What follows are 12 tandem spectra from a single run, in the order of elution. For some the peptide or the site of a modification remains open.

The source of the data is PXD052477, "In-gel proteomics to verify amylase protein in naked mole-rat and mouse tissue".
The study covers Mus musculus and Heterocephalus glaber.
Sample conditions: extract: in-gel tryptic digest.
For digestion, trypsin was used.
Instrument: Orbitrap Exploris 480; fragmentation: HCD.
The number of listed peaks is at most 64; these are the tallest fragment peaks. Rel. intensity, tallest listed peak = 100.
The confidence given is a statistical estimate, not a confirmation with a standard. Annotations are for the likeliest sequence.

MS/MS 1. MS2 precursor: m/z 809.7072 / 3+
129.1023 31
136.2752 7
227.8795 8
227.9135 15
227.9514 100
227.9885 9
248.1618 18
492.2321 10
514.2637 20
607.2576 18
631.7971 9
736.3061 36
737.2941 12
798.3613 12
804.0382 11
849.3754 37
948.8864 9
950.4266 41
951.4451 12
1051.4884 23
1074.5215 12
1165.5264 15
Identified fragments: 248.1618 = y2, 492.2321 = y4, 607.2576 = y5, 736.3061 = y6, 849.3754 = y7, 950.4266 = y8, 1051.4884 = y9, 1165.5264 = y10, 514.2637 = b5, 1074.5215 = b10, 631.7971 = b12 2+, 129.1023 = y1-H2O, 804.0382 = prec-NH3 3+
Call: KNDGVKESSESTNTTIEDEDTK, 0.90

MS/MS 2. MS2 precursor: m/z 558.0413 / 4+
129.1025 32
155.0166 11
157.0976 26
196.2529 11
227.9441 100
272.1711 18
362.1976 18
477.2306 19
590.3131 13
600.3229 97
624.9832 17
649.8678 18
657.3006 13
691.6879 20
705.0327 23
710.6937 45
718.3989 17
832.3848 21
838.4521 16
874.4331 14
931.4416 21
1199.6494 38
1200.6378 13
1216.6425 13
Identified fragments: 362.1976 = y3, 477.2306 = y4, 590.3131 = y5, 718.3989 = y6, 1199.6494 = y12, 600.3229 = y12 2+, 649.8678 = y13 2+, 624.9832 = y18 3+, 691.6879 = y20 3+, 710.6937 = y21 3+, 157.0976 = b2, 931.4416 = b9, 129.1025 = a2
Call: VGSLDNAHHVPGGGNVKIDSQK, 0.90

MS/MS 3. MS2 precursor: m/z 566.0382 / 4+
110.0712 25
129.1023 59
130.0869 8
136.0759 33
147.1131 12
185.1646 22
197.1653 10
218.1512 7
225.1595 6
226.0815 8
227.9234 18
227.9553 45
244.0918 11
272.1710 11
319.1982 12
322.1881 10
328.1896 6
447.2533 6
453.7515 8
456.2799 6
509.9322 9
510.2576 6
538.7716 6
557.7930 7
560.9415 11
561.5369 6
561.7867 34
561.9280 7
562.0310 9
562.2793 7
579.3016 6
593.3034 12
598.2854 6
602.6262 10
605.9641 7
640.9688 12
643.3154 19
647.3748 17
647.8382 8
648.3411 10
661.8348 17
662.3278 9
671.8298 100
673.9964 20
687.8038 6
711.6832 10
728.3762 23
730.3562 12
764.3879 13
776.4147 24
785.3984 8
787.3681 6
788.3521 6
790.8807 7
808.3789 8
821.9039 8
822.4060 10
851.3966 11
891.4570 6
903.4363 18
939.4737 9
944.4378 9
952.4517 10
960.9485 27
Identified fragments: 147.1131 = y1, 218.1512 = y2, 319.1982 = y3, 447.2533 = y4, 647.3748 = y6, 776.4147 = y7, 939.4737 = y8, 538.7716 = y9 2+, 764.3879 = y13 2+, 509.9322 = y13 3+, 821.9039 = y14 2+, 903.4363 = y15 2+, 602.6262 = y15 3+, 960.9485 = y16 2+, 640.9688 = y16 3+, 673.9964 = y17 3+, 711.6832 = y18 3+, 456.2799 = b4, 593.3034 = b10 2+, 661.8348 = b11 2+, 851.3966 = b14 2+, 129.1023 = y1-H2O, 130.0869 = y1-NH3, 225.1595 = b2-NH3, 561.5369 = prec-H2O 4+, 561.7867 = prec-NH3 4+, 328.1896 = internal-LVD, 110.0712 = imm(H), 136.0759 = imm(Y), 822.4060 = y14 2+ iso1
Call: KLVDYDSARHHYESLQTAK, 0.99

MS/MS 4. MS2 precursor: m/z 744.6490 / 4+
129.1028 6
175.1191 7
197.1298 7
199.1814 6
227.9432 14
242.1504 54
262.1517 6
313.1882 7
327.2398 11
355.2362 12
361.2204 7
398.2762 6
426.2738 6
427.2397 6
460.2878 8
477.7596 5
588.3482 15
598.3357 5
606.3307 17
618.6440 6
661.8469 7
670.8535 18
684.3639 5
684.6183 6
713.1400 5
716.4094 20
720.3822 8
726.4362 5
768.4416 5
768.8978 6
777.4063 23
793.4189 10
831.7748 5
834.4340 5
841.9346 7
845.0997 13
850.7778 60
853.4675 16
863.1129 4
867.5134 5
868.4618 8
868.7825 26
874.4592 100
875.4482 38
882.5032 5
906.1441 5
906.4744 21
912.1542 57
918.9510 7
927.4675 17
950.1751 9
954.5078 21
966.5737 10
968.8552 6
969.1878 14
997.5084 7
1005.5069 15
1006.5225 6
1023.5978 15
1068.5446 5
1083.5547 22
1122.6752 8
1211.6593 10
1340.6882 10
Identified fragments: 175.1191 = y1, 262.1517 = y2, 361.2204 = y3, 460.2878 = y4, 588.3482 = y5, 716.4094 = y6, 853.4675 = y7, 427.2397 = y7 2+, 954.5078 = y8, 477.7596 = y8 2+, 1083.5547 = y9, 1211.6593 = y10, 606.3307 = y10 2+, 1340.6882 = y11, 670.8535 = y11 2+, 720.3822 = y12 2+, 777.4063 = y13 2+, 841.9346 = y14 2+, 927.4675 = y16 2+, 618.6440 = y16 3+, 1005.5069 = y18 2+, 793.4189 = y21 3+, 831.7748 = y22 3+, 850.7778 = y23 3+, 874.4592 = y24 3+, 912.1542 = y25 3+, 684.3639 = y25 4+, 968.8552 = y27 3+, 242.1504 = b3, 355.2362 = b4, 426.2738 = b5, 867.5134 = b9, 966.5737 = b10, 1023.5978 = b11, 1122.6752 = b12, 768.8978 = b16 2+, 661.8469 = y11-H2O 2+, 918.9510 = y16-NH3 2+, 327.2398 = a4, 398.2762 = a5, 684.6183 = y25 4+ iso1, 969.1878 = y27 3+ iso1
Call: AGLLAGDRLVGVNGENVEKETHQQVVSR, 0.99

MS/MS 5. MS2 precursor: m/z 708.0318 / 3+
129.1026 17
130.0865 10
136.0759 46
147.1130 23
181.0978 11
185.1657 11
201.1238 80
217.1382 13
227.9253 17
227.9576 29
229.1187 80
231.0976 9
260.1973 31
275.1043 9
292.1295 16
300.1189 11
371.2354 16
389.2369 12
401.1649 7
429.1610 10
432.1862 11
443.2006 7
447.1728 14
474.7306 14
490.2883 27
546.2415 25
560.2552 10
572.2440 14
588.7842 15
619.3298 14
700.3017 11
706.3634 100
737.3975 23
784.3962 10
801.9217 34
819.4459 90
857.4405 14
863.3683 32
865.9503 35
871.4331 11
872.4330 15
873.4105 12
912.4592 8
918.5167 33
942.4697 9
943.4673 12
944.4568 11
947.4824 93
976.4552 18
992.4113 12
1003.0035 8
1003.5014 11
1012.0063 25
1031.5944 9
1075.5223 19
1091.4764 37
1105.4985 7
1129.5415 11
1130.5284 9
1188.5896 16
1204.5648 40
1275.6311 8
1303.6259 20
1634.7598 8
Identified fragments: 147.1130 = y1, 260.1973 = y2, 389.2369 = y3, 490.2883 = y4, 619.3298 = y5, 706.3634 = y6, 819.4459 = y7, 918.5167 = y8, 1031.5944 = y9, 737.3975 = y13 2+, 801.9217 = y14 2+, 865.9503 = y15 2+, 947.4824 = y16 2+, 1012.0063 = y17 2+, 229.1187 = b2, 976.4552 = b8, 1091.4764 = b9, 546.2415 = b9 2+, 1204.5648 = b10, 1303.6259 = b11, 129.1026 = y1-H2O, 130.0865 = y1-NH3, 857.4405 = y15-NH3 2+, 1003.0035 = y17-H2O 2+, 201.1238 = a2, 1275.6311 = a11, 231.0976 = internal-ET, 292.1295 = internal-YQ, 443.2006 = internal-GRND, 447.1728 = internal-SETE, 136.0759 = imm(Y), 1003.5014 = y17-H2O 2+ iso1
Call: VEYQEGRNDLVISETELK, 0.99

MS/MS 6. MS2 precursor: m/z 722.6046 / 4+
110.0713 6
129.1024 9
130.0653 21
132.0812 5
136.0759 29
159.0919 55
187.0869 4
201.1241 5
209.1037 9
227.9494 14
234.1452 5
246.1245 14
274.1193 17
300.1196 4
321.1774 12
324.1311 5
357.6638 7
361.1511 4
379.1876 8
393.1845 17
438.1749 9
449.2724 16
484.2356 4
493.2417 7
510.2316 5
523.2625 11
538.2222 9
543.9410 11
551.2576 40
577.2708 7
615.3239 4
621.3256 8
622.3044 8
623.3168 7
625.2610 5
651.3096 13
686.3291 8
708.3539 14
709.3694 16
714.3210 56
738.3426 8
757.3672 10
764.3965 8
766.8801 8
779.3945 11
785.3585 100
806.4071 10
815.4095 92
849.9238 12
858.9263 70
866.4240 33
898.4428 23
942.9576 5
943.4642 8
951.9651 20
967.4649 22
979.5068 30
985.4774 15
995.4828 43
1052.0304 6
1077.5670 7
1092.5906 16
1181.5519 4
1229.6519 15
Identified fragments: 234.1452 = y2, 321.1774 = y3, 449.2724 = y4, 621.3256 = y6, 708.3539 = y7, 779.3945 = y8, 866.4240 = y9, 979.5068 = y10, 1092.5906 = y11, 1229.6519 = y12, 615.3239 = y12 2+, 709.3694 = y14 2+, 766.8801 = y15 2+, 815.4095 = y16 2+, 543.9410 = y16 3+, 858.9263 = y17 2+, 951.9651 = y18 2+, 995.4828 = y19 2+, 1052.0304 = y20 2+, 209.1037 = b2, 324.1311 = b3, 438.1749 = b5, 551.2576 = b6, 714.3210 = b7, 357.6638 = b7 2+, 785.3585 = b8, 393.1845 = b8 2+, 898.4428 = b9, 985.4774 = b10, 493.2417 = b10 2+, 129.1024 = y1-H2O, 806.4071 = y16-H2O 2+, 849.9238 = y17-H2O 2+, 942.9576 = y18-H2O 2+, 967.4649 = b10-H2O, 484.2356 = b10-H2O 2+, 577.2708 = b11-H2O 2+, 523.2625 = a6, 686.3291 = a7, 757.3672 = a8, 201.1241 = internal-IS, 246.1245 = internal-SW-CO, 274.1193 = internal-SW, 300.1196 = internal-SPD, 361.1511 = internal-SWS, 651.3096 = internal-PDSTHL, 110.0713 = imm(H), 136.0759 = imm(Y), 159.0919 = imm(W), 943.4642 = y18-H2O 2+ iso1
Call: AHDGGIYAISWSPDSTHLLSASGDKSSK, 0.99

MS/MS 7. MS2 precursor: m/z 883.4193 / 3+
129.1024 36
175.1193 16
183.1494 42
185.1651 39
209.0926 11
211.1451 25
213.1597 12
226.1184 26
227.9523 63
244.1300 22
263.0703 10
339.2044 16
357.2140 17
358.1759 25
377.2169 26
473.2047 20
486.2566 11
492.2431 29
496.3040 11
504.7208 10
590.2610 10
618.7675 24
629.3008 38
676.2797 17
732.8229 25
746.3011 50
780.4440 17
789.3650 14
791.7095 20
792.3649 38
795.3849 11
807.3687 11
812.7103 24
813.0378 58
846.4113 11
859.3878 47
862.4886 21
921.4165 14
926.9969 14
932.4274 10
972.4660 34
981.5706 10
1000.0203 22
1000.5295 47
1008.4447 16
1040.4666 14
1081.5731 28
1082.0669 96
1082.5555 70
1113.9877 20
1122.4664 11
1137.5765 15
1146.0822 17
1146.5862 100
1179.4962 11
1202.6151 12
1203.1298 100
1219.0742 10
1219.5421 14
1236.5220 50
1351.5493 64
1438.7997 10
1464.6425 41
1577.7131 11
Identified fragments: 175.1193 = y1, 377.2169 = y3, 492.2431 = y4, 629.3008 = y5, 792.3649 = y6, 921.4165 = y7, 1008.4447 = y8, 504.7208 = y8 2+, 1122.4664 = y9, 1179.4962 = y10, 590.2610 = y10 2+, 1236.5220 = y11, 618.7675 = y11 2+, 1351.5493 = y12, 676.2797 = y12 2+, 1464.6425 = y13, 732.8229 = y13 2+, 1577.7131 = y14, 789.3650 = y14 2+, 812.7103 = y22 3+, 213.1597 = b2, 185.1651 = a2, 473.2047 = internal-PLM[Oxidation]D, 813.0378 = y22 3+ iso1
Call: LVPLM[Oxidation]DTGDIIIDGGNSEYHDTTR, 0.90

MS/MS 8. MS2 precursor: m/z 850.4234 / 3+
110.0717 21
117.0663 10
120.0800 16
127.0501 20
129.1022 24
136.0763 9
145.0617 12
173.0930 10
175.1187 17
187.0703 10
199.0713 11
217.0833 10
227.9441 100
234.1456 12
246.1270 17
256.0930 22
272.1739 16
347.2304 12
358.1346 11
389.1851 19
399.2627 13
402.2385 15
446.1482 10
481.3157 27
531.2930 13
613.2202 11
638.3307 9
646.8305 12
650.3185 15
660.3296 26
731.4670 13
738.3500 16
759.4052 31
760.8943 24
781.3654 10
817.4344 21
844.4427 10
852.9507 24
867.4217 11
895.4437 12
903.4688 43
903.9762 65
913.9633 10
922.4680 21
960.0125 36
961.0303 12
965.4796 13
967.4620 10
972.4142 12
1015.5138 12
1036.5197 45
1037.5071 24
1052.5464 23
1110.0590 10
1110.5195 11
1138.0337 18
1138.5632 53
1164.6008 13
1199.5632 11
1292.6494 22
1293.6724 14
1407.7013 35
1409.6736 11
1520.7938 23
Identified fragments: 175.1187 = y1, 402.2385 = y3, 531.2930 = y4, 660.3296 = y5, 759.4052 = y6, 922.4680 = y7, 1036.5197 = y8, 1164.6008 = y9, 1292.6494 = y10, 646.8305 = y10 2+, 1407.7013 = y11, 1520.7938 = y12, 760.8943 = y12 2+, 817.4344 = y13 2+, 852.9507 = y14 2+, 903.4688 = y15 2+, 960.0125 = y16 2+, 1052.5464 = y18 2+, 1110.0590 = y19 2+, 1138.5632 = y20 2+, 145.0617 = b2, 446.1482 = b5, 638.3307 = y10-NH3 2+, 844.4427 = y14-NH3 2+, 1015.5138 = y17-NH3 2+, 127.0501 = b2-H2O, 256.0930 = b3-H2O, 613.2202 = b7-H2O, 117.0663 = a2, 173.0930 = internal-TA, 187.0703 = internal-EG, 199.0713 = internal-SE-H2O, 217.0833 = internal-SE, 358.1346 = internal-GDGQ, 399.2627 = internal-ITAI, 136.0763 = imm(Y), 903.9762 = y15 2+ iso1
Call: GSEGDGQITAILDQKNYVEELNR, 0.99

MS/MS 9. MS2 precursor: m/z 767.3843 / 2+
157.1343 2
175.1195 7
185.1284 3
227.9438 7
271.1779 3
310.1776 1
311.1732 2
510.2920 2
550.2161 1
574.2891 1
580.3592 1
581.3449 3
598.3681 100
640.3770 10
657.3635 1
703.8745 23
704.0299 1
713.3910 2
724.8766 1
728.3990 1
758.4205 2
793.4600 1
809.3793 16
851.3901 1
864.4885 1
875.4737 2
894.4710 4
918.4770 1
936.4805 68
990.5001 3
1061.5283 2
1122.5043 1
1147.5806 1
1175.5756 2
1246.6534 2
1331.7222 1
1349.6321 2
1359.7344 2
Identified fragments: 310.1776 = y2, 510.2920 = y4, 657.3635 = y5, 728.3990 = y6, 875.4737 = y7, 990.5001 = y8, 1061.5283 = y9, 1175.5756 = y10, 1349.6321 = y12, 185.1284 = b2, 157.1343 = a2
Call: LASSNADFAFSLYK, 0.90

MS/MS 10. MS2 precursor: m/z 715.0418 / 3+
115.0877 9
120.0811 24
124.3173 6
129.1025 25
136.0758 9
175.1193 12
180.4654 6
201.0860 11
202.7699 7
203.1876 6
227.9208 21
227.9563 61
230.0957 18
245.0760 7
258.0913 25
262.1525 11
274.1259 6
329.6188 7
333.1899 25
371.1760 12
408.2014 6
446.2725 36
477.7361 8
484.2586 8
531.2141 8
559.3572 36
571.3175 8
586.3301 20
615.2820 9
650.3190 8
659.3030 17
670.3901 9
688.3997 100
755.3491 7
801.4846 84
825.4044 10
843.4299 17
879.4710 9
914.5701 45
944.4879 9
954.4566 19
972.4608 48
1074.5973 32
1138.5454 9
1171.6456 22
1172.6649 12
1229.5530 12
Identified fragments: 175.1193 = y1, 262.1525 = y2, 333.1899 = y3, 446.2725 = y4, 559.3572 = y5, 688.3997 = y6, 801.4846 = y7, 914.5701 = y8, 1074.5973 = y9, 1171.6456 = y10, 586.3301 = y10 2+, 201.0860 = b2, 843.4299 = b9, 972.4608 = b10, 1229.5530 = b12, 615.2820 = b12 2+, 670.3901 = y6-H2O, 825.4044 = b9-H2O, 954.4566 = b10-H2O, 477.7361 = b10-H2O 2+, 230.0957 = internal-PC[Carbamidomethyl]-CO, 245.0760 = internal-DE, 258.0913 = internal-PC[Carbamidomethyl], 371.1760 = internal-PC[Carbamidomethyl]L, 484.2586 = internal-PC[Carbamidomethyl]LI
Call: EAIKGAGTDEPC[Carbamidomethyl]LIEILASR, 0.99

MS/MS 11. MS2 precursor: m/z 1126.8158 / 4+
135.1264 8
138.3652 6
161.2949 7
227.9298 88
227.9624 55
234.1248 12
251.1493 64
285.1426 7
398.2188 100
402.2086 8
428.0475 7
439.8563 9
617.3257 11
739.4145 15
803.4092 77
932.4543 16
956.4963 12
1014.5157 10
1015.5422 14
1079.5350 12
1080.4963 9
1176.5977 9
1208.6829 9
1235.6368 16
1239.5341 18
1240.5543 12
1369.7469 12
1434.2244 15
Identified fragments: 803.4092 = y7, 402.2086 = y7 2+, 932.4543 = y8, 1079.5350 = y9, 1239.5341 = y10, 251.1493 = b2, 398.2188 = b3, 739.4145 = y7-CH4SO, 617.3257 = internal-PLATYA
Call: IHFPLATYAPVISAEKAYHEQLSVAEITNAC[Carbamidomethyl]FEPANQM[Oxidation]VK, 0.60; or other, 0.40

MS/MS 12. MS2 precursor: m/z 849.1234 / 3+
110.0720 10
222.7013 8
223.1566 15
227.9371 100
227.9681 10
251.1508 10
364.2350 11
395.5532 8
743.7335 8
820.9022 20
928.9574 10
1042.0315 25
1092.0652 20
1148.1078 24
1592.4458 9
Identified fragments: 820.9022 = y15 2+, 1042.0315 = y19 2+, 1148.1078 = y21 2+, 251.1508 = b2, 364.2350 = b3, 223.1566 = a2, 110.0720 = imm(H)
Call: HILVILTDMSSYAEALREVSAAR, 0.60; or other, 0.40